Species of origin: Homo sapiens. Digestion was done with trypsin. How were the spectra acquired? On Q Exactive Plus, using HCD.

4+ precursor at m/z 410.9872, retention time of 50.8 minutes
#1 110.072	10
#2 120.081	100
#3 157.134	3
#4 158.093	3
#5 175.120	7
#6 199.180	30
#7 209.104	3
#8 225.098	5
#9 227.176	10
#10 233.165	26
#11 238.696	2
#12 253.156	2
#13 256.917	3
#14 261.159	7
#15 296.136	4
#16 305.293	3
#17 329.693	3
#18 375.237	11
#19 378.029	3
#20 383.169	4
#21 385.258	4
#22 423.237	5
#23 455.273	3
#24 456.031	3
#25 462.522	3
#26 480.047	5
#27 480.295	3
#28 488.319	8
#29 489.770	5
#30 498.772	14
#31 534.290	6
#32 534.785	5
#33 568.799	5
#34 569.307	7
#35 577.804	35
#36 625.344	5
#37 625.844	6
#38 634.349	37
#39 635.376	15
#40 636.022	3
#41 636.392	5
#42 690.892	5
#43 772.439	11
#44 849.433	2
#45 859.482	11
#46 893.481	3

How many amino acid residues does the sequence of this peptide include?
14 residues in total.

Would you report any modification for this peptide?
None.

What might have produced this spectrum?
{"FLLLSAHSHFISLR": 0.99}

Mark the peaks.
imm(H) (110.072); imm(F) (120.081); y1-NH3+ (158.093); y1+ (175.120); int. LL-CO (199.180); int. AH (209.104); int. HS (225.098); int. LL (227.176); a2+ (233.165); b2+ (261.159); int. SAH (296.136); y3+ (375.237); int. SAHS (383.169); y11+++ (423.237); y4+ (488.319); y8-H2O++ (489.770); y8++ (498.772); y9++ (534.290); y10-H2O++ (568.799); y10++ (577.804); y11-H2O++ (625.344); y11-NH3++ (625.844); y11++ (634.349); y5+ (635.376); y12++ (690.892); y6+ (772.439); y7+ (859.482)

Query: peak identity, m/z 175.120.
The identity of the m/z 175.120 peak is y1+: the last residue (R), charge 1+.

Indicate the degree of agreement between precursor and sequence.
m/z calculated: 410.9872. Resulting error: -0.1 ppm.

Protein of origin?
AT-rich interactive domain-containing protein 2 (ARID2, Q68CP9), residues 315 to 328.

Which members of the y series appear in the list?
y1, y3, y4, y5, y6, y7, y8, y9, y10, y11 and y12.